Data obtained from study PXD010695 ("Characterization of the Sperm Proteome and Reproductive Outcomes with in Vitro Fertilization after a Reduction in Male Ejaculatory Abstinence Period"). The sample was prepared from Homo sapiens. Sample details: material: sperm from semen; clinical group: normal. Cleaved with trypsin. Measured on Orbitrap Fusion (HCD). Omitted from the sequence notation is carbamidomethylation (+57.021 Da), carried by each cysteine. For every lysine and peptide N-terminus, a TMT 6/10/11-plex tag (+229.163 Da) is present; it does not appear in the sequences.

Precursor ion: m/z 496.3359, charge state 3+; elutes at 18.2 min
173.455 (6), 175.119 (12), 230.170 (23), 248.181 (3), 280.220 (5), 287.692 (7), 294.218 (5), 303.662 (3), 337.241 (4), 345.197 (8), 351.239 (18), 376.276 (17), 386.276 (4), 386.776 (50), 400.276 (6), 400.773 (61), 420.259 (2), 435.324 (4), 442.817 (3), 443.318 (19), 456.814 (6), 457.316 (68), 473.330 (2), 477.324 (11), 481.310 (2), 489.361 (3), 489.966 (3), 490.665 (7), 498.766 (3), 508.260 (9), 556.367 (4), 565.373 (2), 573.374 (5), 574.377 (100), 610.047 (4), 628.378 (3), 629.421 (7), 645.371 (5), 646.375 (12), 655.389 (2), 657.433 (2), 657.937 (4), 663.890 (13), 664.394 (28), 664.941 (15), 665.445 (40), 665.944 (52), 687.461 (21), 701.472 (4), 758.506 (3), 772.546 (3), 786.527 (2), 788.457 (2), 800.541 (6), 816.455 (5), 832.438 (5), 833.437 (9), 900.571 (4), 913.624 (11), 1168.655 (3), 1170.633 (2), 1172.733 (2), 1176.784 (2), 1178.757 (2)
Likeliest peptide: KNVLPTK
Estimated confidence: very strong
Modified residues: only the fixed ones | Formula: C60[13C]12H126N13[15N]3O16 | Calculated monoisotopic mass: 1485.9851 Da | Precursor mass error: +0.5 ppm | Explained intensity: 49% | Bond coverage: 6 of 6 | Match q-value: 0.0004 | Protein match: EF-hand domain-containing family member C2 (EFHC2, Q5JST6) | Species: Homo sapiens | Order not shown by the fragments: none
Peaks accounted for:
173.455 6 unassigned
175.119 12 unassigned
230.170 23 intact tag
248.181 3 unassigned
280.220 5 unassigned
287.692 7 y3^2
294.218 5 b1^2
303.662 3 unassigned
337.241 4 unassigned
345.197 8 unassigned
351.239 18 b2^2
376.276 17 y1
386.276 4 unassigned
386.776 50 unassigned
400.276 6 unassigned
400.773 61 b3^2
420.259 2 unassigned
435.324 4 unassigned
442.817 3 unassigned
443.318 19 unassigned
456.814 6 unassigned
457.316 68 b4^2
473.330 2 unassigned
477.324 11 y2
481.310 2 unassigned
489.361 3 unassigned
489.966 3 unassigned
490.665 7 p-17^3
498.766 3 unassigned
508.260 9 unassigned
556.367 4 b6^2
565.373 2 unassigned
573.374 5 unassigned
574.377 100 y3
610.047 4 unassigned
628.378 3 unassigned
629.421 7 unassigned
645.371 5 unassigned
646.375 12 unassigned
655.389 2 unassigned
657.433 2 unassigned
657.937 4 unassigned
663.890 13 unassigned
664.394 28 unassigned
664.941 15 unassigned
665.445 40 unassigned
665.944 52 unassigned
687.461 21 y4
701.472 4 b2
758.506 3 unassigned
772.546 3 a3
786.527 2 y5
788.457 2 unassigned
800.541 6 b3
816.455 5 unassigned
832.438 5 unassigned
833.437 9 unassigned
900.571 4 y6
913.624 11 b4
1168.655 3 unassigned
1170.633 2 unassigned
1172.733 2 unassigned
1176.784 2 unassigned
1178.757 2 unassigned